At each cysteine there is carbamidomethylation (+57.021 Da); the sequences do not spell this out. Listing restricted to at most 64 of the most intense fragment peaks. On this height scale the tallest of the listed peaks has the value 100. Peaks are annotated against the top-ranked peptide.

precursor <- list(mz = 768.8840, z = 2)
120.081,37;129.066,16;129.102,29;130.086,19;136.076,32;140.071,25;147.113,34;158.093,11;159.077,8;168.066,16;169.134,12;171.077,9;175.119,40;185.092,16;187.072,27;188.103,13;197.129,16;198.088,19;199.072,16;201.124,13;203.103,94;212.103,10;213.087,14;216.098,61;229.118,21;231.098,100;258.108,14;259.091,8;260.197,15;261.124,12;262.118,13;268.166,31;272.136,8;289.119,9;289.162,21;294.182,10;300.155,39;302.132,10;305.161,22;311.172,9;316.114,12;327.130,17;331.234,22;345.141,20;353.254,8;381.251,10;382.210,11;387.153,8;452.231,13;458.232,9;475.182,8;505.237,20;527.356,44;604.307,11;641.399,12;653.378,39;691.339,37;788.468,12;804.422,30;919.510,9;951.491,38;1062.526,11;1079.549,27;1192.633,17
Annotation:
175.12  y1 +R
289.16  y2 +N
505.24  y4 +SE
604.31  y5 +V
691.34  y6 +S
804.42  y7 +L
951.49  y8 +F
1079.55  y9 +Q
1192.63  y10 +L
216.10  b2 +NT
345.14  b3 +E
158.09  y1-NH3
272.14  y2-NH3
1062.53  y9-NH3
198.09  b2-H2O
199.07  b2-NH3
327.13  b3-H2O
188.10  a2
120.08  imm. F
Rank 1: NTELQFLSVSENR
Conf.: near certain, 99%
Modifications: none | Molecular formula: C65H105N19O24 | Precursor mass error: -3.0 ppm | Intensity explained: 33% | Backbone bonds with an ion: 10 of 12 | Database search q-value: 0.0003 | Source protein: Surface antigen, putative (TDE_0206, Q73R85) | Residues: 499-511 | Organism: Treponema denticola

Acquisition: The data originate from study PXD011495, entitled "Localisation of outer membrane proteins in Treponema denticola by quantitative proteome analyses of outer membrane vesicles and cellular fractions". Sample source (organism): Treponema denticola ATCC 35405. Experimental condition: strain: ATCC 35405. Protein cleavage by trypsin. How were the spectra acquired? On Q Exactive, using HCD.